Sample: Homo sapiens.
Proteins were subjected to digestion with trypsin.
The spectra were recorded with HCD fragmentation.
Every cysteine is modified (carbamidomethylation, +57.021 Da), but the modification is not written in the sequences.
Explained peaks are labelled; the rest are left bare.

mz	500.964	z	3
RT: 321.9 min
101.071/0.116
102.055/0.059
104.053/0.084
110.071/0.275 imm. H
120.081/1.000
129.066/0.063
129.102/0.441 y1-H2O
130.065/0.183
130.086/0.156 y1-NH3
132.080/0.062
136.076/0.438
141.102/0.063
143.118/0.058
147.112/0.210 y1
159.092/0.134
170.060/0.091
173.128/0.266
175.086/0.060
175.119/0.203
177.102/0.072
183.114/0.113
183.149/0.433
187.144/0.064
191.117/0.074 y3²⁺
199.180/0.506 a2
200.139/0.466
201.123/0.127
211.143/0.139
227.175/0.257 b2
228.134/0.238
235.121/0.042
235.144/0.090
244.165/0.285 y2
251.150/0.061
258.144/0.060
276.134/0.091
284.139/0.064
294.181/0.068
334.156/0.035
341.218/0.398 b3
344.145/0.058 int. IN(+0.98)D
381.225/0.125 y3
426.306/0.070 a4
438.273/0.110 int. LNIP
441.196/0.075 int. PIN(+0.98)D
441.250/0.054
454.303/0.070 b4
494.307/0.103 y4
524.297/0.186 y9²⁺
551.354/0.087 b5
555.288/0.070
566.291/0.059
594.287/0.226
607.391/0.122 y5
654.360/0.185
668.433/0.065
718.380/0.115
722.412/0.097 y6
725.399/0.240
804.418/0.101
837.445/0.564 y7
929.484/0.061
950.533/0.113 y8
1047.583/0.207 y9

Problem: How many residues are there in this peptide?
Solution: 13 amino acid residues.

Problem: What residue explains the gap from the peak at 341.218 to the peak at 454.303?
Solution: Observed difference: 113.085. Matching residue: leucine or isoleucine (L/I). Residue mass: 113.084.

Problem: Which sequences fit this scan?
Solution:
1. LLNIPIN(+0.98)DIIHPK | 0.99

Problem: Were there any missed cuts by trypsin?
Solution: No.